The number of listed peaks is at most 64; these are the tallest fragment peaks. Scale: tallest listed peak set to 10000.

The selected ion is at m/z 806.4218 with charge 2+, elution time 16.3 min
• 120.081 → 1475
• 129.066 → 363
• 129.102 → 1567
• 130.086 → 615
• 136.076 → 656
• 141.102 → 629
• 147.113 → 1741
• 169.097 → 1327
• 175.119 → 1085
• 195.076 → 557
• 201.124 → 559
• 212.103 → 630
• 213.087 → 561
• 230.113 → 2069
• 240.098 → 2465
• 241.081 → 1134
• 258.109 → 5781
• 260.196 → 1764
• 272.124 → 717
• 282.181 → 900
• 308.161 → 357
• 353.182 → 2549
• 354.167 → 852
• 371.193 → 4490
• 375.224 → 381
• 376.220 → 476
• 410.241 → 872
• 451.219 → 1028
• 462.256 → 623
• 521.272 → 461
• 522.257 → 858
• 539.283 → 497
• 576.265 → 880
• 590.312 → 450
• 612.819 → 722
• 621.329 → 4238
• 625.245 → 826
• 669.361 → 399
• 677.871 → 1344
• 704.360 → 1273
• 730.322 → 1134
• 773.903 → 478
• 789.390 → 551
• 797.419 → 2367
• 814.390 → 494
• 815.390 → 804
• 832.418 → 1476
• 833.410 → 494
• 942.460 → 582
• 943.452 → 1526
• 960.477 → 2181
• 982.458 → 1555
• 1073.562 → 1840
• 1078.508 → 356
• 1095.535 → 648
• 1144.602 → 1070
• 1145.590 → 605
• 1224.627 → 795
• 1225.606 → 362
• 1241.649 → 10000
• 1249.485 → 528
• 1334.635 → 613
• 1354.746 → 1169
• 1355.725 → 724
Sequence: QELPALQQNQSDLK, 0.99
Mods: none; Formula: C68H114N20O25; Theoretical neutral mass: 1610.8264 Da; Precursor error: +1.6 ppm; Explained intensity: 79%; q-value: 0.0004; Neutral mass: 1610.829 Da; Residues whose order the peaks leave open: Q1-E2
Peak identities:
129.102  y1-H2O
130.086  y1-NH3
141.102  internal PA-CO
147.113  y1
169.097  internal PA
230.113  a2
240.098  b2-H2O
241.081  b2-NH3
258.109  b2
260.196  y2
282.181  internal LPA
353.182  b3-H2O
354.167  b3-NH3
371.193  b3
375.224  y3
410.241  internal PALQ
451.219  b4-NH3
462.256  y4
521.272  b5-H2O
522.257  b5-NH3
539.283  b5
590.312  y5
612.819  y11-NH3²⁺
621.329  y11²⁺
669.361  y12-NH3²⁺
677.871  y12²⁺
704.360  y6
797.419  precursor-H2O²⁺
815.390  y7-NH3
832.418  y7
942.460  y8-H2O
943.452  y8-NH3
960.477  y8
1073.562  y9
1144.602  y10
1224.627  y11-NH3
1241.649  y11
1334.635  b12-H2O
1354.746  y12

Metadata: Derived from Mus musculus. Immunoprecipitation-mass spectrometry with an anti-ASC antibody was used to find proteins that interact with ASC during NLRP3 inflammasome stimulation. Wild-type and Asc knockout mouse bone marrow-derived macrophages were stimulated with LPS and ATP. The knockout IP serves as the background control. BMDMs primed with LPS (500 ng/mL, 4 h) then ATP (5 mM, 20 min); lysates immunoprecipitated with anti-ASC antibody; LC-MS/MS on Q Exactive HF. The sample: material: bone marrow-derived macrophages; genotype: Asc knockout; treatment: LPS plus ATP; dose: LPS 500 ng/mL, ATP 5 mM; extract: anti-ASC immunoprecipitation. Proteins were subjected to digestion with trypsin. For these measurements the instrument was Q Exactive HF and fragmentation was done by HCD.